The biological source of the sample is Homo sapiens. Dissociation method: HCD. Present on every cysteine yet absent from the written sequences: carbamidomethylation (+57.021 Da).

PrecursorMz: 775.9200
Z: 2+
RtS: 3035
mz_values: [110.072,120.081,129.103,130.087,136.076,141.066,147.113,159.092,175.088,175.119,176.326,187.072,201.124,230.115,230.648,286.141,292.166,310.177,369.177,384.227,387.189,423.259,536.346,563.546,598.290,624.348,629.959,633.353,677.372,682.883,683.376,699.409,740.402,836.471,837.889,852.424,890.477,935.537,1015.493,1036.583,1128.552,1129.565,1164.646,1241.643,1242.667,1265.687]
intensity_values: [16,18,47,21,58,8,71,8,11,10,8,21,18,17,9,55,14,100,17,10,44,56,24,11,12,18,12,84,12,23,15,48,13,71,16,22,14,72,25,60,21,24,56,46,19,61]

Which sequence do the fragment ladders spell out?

Precursor m/z = 775.9200, charge = 2+, neutral mass = 1549.825 Da.

The y-ion series, read from the C-terminus, with a start of 19.018 (water plus a proton):
y1 147.113: +128.095 = K
y2 310.177: +163.064 = Y
y3 423.259: +113.082 = L/I
y4 536.346: +113.087 = L/I
y5 699.409: +163.063 = Y
y6 836.471: +137.062 = H
y7 935.537: +99.066 = V
y8 1036.583: +101.046 = T
y9 1164.646: +128.063 = Q
y10 1265.687: +101.041 = T
Step from the last y ion to MH+: 285.15 = a gap that fits E + R, or V + W (order open)

b series, N-terminal residue first, counted from a proton (1.007):
b? 187.072: +186.065 = a gap that fits W, or A + D, or E + G (order open)
b? 286.141: +99.069 = V
b? 387.189: +101.048 = T
b? 852.424: +465.235 = an unassigned stretch
b? 1015.493: +163.069 = Y
b? 1241.643: +226.150 = perhaps L/I + L/I
From the final b ion to the whole peptide (MH+ minus water): 291.18 = an unassigned stretch

These singly charged ions give only part of the sequence: <186.065>VTQTVHYLLYK. Any L could be I.

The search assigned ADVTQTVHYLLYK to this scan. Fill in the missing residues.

186.065: AD, 186.064 by calculation
Peptide mass: 1549.814 Da (calculated).

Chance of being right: 99%
Ions assigned: immonium H 110.07, y1-H2O+ 129.10, y1-NH3+ 130.09, immonium Y 136.08, y1+ 147.11, b2+ 187.07, internal VT 201.12, internal TQ 230.12, b3+ 286.14, y2-H2O+ 292.17, y2+ 310.18, b4-H2O+ 369.18, b4+ 387.19, y3+ 423.26, y4+ 536.35, b6-H2O+ 598.29, y10-H2O++ 624.35, y10++ 633.35, y11++ 682.88, y5+ 699.41, y12++ 740.40, y6+ 836.47, b8+ 852.42, y7+ 935.54, b9+ 1015.49, y8+ 1036.58, y9+ 1164.65, b11+ 1241.64, y10+ 1265.69